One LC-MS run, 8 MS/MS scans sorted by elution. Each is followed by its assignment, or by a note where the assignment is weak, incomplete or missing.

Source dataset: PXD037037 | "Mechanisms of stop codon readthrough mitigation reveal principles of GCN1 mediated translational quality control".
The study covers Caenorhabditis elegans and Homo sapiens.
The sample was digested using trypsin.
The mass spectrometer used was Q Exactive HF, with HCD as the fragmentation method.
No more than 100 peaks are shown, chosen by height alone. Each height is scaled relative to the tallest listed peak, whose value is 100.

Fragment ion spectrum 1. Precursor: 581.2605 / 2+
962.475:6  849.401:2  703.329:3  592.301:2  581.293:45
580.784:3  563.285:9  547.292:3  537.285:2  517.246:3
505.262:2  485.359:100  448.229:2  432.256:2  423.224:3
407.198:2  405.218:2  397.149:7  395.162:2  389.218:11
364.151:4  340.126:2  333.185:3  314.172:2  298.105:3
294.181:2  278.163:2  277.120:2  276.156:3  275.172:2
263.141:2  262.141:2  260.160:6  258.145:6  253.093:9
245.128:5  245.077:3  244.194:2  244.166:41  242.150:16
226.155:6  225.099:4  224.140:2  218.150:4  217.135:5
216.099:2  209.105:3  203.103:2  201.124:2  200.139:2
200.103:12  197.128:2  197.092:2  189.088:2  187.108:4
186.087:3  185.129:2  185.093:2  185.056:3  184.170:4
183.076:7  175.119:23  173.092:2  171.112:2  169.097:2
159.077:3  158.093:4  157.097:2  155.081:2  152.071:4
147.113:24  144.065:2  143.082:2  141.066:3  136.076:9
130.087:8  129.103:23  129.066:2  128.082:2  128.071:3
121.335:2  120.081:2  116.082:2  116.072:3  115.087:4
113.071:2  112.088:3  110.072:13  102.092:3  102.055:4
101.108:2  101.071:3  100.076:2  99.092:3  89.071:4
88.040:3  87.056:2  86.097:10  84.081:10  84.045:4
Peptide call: not identified

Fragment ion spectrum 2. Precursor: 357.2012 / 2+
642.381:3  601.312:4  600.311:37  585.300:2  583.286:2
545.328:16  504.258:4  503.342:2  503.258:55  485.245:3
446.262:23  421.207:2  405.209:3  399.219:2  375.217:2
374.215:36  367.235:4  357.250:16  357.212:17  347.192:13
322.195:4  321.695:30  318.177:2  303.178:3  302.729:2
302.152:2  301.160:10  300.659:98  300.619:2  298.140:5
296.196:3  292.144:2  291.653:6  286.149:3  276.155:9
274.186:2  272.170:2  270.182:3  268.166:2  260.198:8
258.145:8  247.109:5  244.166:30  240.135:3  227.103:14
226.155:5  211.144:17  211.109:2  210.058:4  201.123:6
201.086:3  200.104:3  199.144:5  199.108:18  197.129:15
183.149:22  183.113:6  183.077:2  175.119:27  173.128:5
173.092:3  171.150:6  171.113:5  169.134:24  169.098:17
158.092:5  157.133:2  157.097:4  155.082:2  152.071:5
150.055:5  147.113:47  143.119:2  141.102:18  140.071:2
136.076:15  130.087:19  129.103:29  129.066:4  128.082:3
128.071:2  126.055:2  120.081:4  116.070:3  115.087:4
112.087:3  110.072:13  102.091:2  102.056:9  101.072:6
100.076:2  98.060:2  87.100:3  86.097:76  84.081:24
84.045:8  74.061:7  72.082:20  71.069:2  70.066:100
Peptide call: not identified

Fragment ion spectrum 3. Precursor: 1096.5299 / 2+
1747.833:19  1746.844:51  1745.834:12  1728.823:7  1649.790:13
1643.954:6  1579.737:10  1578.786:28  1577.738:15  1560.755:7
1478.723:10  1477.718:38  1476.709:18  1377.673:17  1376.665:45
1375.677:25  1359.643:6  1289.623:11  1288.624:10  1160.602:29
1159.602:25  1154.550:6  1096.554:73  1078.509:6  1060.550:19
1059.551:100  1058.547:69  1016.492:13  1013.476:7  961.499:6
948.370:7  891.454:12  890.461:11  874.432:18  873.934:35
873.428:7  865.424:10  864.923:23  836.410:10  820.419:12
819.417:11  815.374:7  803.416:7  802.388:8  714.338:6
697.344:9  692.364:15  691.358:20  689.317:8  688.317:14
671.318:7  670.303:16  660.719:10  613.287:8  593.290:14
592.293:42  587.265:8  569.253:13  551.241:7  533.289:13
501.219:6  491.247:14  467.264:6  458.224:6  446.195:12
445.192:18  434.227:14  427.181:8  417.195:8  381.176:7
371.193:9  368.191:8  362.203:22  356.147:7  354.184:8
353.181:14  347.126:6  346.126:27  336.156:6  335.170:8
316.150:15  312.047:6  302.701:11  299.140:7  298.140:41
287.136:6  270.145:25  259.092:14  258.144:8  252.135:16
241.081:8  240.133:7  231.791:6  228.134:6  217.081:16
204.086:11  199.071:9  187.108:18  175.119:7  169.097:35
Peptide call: no reliable match

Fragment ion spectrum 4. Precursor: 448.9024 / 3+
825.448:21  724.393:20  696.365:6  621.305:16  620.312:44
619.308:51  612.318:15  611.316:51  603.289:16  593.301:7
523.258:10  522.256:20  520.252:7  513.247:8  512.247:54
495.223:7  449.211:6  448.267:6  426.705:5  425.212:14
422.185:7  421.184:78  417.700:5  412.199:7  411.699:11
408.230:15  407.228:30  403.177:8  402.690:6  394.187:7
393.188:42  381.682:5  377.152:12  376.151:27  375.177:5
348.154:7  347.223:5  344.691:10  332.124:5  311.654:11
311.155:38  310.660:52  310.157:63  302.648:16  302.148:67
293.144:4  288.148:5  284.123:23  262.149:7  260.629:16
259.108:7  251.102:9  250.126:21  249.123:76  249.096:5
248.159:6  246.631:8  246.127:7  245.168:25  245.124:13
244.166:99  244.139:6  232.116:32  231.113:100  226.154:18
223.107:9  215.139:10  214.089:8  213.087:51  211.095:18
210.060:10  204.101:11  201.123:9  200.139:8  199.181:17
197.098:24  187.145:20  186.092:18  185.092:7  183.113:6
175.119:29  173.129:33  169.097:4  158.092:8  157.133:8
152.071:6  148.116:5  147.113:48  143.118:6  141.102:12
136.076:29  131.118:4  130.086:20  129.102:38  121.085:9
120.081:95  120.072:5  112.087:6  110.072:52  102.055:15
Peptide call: unknown

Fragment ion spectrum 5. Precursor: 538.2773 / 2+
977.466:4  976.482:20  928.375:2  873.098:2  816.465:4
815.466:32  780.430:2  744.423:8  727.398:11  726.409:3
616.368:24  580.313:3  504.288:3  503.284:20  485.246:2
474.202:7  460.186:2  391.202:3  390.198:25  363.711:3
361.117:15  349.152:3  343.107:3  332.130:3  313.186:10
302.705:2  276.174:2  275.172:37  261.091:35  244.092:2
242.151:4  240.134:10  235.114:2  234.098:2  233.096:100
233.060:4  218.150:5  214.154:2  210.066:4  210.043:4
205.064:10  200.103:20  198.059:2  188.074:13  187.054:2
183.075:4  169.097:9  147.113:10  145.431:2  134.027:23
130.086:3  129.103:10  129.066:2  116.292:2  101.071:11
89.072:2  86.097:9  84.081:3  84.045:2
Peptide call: (ac)-M(ox)AAQIDGLAK
Probability correct: 0.50
Runners-up: (ac)-M(ox)AAIQDGLAK (0.05); none of these (0.45)
The order of two neighbouring residues is in doubt.
Ions assigned (best match):
| m/z | ion |
|---|---|
| 147.113 | y1 |
| 218.150 | y2 |
| 503.284 | y5 |
| 616.368 | y6 |
| 744.423 | y7 |
| 815.466 | y8 |
| 261.091 | b2 |
| 332.130 | b3 |
| 460.186 | b4 |
| 129.103 | y1-H2O |
| 130.086 | y1-NH3 |
| 726.409 | y7-H2O |
| 727.398 | y7-NH3 |
| 363.711 | y7-H2O++ |
| 233.096 | a2 |
| 200.103 | int(AQ) |
| 214.154 | int(QI-CO) |
| 242.151 | int(QI) |
| 313.186 | int(AQI) |
| 84.045 | Imm-Q-NH3 |
| 84.081 | Imm-K-NH3 |
| 86.097 | Imm-L/I |
| 101.071 | Imm-Q |
| 234.098 | a2 13C |
| 504.288 | y5 13C |
| 816.465 | y8 13C |

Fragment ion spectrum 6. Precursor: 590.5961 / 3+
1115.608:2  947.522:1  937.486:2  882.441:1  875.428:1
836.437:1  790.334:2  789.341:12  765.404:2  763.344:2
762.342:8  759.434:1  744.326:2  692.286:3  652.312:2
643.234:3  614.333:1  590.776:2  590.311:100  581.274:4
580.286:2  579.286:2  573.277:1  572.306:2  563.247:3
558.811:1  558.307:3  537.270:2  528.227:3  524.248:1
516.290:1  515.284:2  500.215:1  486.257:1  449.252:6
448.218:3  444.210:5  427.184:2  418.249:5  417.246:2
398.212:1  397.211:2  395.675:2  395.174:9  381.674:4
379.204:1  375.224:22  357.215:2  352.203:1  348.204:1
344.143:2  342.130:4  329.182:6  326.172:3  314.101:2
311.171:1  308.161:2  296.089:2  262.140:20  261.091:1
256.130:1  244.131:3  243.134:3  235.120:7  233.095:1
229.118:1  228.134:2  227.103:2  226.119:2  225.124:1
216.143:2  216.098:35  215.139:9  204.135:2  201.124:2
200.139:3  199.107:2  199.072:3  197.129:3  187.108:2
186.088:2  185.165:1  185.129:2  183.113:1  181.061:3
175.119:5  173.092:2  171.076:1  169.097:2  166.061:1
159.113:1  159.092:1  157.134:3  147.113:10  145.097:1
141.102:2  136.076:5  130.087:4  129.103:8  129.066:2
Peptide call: unassigned

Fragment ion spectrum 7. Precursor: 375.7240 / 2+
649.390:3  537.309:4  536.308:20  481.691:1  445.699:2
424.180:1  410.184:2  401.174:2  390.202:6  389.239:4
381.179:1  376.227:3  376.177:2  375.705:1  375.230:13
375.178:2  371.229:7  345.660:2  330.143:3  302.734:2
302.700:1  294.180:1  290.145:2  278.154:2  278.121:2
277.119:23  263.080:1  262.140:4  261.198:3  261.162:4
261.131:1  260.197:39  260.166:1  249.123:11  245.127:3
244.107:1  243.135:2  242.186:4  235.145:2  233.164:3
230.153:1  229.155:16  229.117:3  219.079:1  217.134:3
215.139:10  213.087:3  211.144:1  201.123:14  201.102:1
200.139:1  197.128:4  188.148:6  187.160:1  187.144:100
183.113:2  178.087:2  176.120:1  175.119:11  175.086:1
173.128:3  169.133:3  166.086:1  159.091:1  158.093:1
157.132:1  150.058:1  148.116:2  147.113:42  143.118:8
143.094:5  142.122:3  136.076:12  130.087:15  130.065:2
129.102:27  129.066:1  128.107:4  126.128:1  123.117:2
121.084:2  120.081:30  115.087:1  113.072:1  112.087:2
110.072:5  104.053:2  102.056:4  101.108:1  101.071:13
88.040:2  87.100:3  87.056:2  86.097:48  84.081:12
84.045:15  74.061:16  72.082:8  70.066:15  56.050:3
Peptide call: no confident match

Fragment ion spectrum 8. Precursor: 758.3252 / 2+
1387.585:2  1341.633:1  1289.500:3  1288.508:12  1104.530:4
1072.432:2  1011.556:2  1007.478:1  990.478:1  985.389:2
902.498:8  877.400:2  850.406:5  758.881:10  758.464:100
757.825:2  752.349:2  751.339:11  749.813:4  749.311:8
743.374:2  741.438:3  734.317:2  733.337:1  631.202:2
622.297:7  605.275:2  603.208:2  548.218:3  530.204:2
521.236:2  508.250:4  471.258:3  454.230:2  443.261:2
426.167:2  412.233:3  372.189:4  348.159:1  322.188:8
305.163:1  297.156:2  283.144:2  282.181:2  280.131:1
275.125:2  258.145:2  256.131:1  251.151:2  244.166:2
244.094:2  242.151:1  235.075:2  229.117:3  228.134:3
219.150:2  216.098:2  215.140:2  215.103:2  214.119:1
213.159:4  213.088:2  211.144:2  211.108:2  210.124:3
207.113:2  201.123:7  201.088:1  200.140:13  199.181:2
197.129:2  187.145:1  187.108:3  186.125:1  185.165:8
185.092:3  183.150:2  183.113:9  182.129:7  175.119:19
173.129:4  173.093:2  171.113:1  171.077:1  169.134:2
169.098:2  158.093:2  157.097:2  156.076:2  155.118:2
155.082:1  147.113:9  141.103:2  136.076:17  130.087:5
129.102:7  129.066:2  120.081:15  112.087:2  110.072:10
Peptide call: not identified